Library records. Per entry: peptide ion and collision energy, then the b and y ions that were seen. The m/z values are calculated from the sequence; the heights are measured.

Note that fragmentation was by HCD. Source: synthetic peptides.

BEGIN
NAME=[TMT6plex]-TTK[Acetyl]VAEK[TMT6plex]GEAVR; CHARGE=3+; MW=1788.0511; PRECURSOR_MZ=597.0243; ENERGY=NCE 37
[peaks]
1187.695 | 6 = y9; 1088.626 | 7 = y8;
901.519 | 10 = b6; 807.977 | 45 = b11 2+;
772.477 | 10 = b5; 758.443 | 56 = b10 2+;
729.927 | 25 = y11 2+; 722.924 | 65 = b9 2+;
701.440 | 19 = b4; 679.404 | 15 = y10 2+;
658.403 | 12 = b8 2+; 629.892 | 17 = b7 2+;
602.371 | 37 = b3; 594.351 | 16 = y9 2+;
544.817 | 15 = y8 2+; 531.289 | 12 = y5;
509.298 | 8 = y7 2+; 444.777 | 28 = y6 2+;
432.266 | 8 = b2; 386.742 | 4 = b5 2+;
351.223 | 4 = b4 2+; 345.224 | 32 = y3;
331.218 | 18 = b1; 301.689 | 9 = b3 2+;
274.187 | 5 = y2; 175.119 | 100 = y1
END

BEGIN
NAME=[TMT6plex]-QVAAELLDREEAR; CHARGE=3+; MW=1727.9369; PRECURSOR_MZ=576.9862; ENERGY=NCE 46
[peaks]
1069.609 | 2 = b8; 954.582 | 1 = b7;
841.498 | 9 = b6; 742.401 | 2 = b11 2+;
728.414 | 67 = b5; 686.365 | 4 = y12 2+;
677.880 | 1 = b10 2+; 660.342 | 7 = y5;
636.831 | 2 = y11 2+; 613.359 | 2 = b9 2+;
599.371 | 69 = b4; 528.334 | 86 = b3;
504.241 | 34 = y4; 501.272 | 9 = y8 2+;
457.297 | 74 = b2; 444.730 | 2 = y7 2+;
388.188 | 3 = y6 2+; 375.199 | 20 = y3;
358.229 | 100 = b1; 330.675 | 27 = y5 2+;
246.156 | 92 = y2; 175.119 | 85 = y1
END

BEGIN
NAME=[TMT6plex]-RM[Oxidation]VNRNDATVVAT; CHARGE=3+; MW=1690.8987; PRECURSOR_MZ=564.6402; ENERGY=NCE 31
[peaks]
786.928 | 38 = b12 2+; 751.409 | 91 = b11 2+;
746.418 | 1 = b4; 701.875 | 100 = b10 2+;
652.341 | 26 = b9 2+; 601.817 | 2 = b8 2+;
566.298 | 18 = b7 2+; 508.785 | 1 = b6 2+;
386.271 | 1 = b1; 290.171 | 3 = y3;
191.103 | 45 = y2; 120.066 | 54 = y1
END

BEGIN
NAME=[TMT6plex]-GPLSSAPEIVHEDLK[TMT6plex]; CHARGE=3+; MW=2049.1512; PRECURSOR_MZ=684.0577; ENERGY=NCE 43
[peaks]
1308.736 | 3 = y9; 1180.677 | 10 = b10;
1081.609 | 19 = b9; 968.525 | 74 = b8;
870.488 | 32 = y5; 839.482 | 3 = b7;
781.407 | 2 = b13 2+; 742.430 | 100 = b6;
733.429 | 62 = y4; 671.393 | 58 = b5;
659.372 | 1 = b11 2+; 654.872 | 2 = y9 2+;
604.387 | 56 = y3; 584.361 | 30 = b4;
497.328 | 22 = b3; 489.360 | 78 = y2;
485.282 | 2 = y6 2+; 435.748 | 33 = y5 2+;
384.244 | 5 = b2; 376.276 | 45 = y1;
287.192 | 21 = b1
END

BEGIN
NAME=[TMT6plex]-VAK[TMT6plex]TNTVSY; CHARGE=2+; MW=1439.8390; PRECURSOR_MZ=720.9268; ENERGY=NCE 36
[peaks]
1172.740 | 1 = b7; 1112.615 | 15 = y8;
1073.672 | 4 = b6; 1041.578 | 5 = y7;
972.624 | 8 = b5; 858.581 | 1 = b4;
757.534 | 4 = b3; 630.390 | 29 = b8 2+;
586.874 | 46 = b7 2+; 537.340 | 100 = b6 2+;
486.816 | 54 = b5 2+; 429.794 | 8 = b4 2+;
400.276 | 13 = b2; 329.239 | 22 = b1;
269.113 | 8 = y2; 182.081 | 6 = y1
END

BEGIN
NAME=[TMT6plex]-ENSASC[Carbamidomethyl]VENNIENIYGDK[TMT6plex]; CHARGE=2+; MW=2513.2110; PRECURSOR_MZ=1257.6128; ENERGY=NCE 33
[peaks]
1803.838 | 3 = b14; 1796.869 | 1 = y13;
1690.754 | 4 = b13; 1636.838 | 1 = y12;
1576.711 | 5 = b12; 1537.770 | 6 = y11;
1447.668 | 7 = b11; 1408.727 | 8 = y10;
1334.584 | 11 = b10; 1294.684 | 6 = y9;
1220.542 | 8 = b9; 1180.641 | 7 = y8;
1106.499 | 18 = b8; 1078.510 | 4 = y17 2+;
1067.557 | 19 = y7; 977.456 | 19 = b7;
938.514 | 23 = y6; 878.388 | 21 = b6;
824.472 | 15 = y5; 718.357 | 15 = b5;
711.387 | 51 = y4; 631.325 | 25 = b4;
560.288 | 18 = b3; 548.324 | 49 = y3;
491.303 | 10 = y2; 473.256 | 14 = b2;
376.276 | 100 = y1; 359.213 | 18 = b1
END

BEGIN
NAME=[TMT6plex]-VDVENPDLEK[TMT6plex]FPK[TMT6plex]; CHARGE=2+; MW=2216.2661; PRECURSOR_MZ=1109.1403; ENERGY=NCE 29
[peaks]
1744.952 | 8 = b11; 1674.947 | 4 = y10;
1597.884 | 5 = b10; 1545.904 | 10 = y9;
1431.861 | 23 = y8; 1240.626 | 14 = b9;
1219.781 | 33 = y6; 1106.697 | 10 = y5;
998.499 | 47 = b7; 977.655 | 24 = y4;
945.025 | 16 = y12 2+; 921.506 | 6 = b12 2+;
887.511 | 50 = y11 2+; 883.472 | 4 = b6;
872.980 | 46 = b11 2+; 837.977 | 4 = y10 2+;
799.445 | 18 = b10 2+; 786.419 | 69 = b5;
773.456 | 28 = y9 2+; 716.434 | 24 = y8 2+;
672.377 | 45 = b4; 620.397 | 31 = y3;
610.394 | 23 = y6 2+; 543.334 | 23 = b3;
473.328 | 100 = y2; 444.266 | 64 = b2;
376.276 | 7 = y1; 329.239 | 22 = b1
END

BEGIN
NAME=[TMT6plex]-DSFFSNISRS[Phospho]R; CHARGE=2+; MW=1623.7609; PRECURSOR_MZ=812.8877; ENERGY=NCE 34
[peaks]
1283.658 | 6 = b9; 1127.557 | 13 = b8;
1040.525 | 17 = b7; 927.441 | 31 = b6;
813.398 | 100 = b5; 726.366 | 25 = b4;
642.333 | 44 = b9 2+; 585.250 | 4 = y4;
579.298 | 28 = b3; 432.229 | 26 = b2;
345.197 | 73 = b1; 342.117 | 5 = y2;
175.119 | 38 = y1
END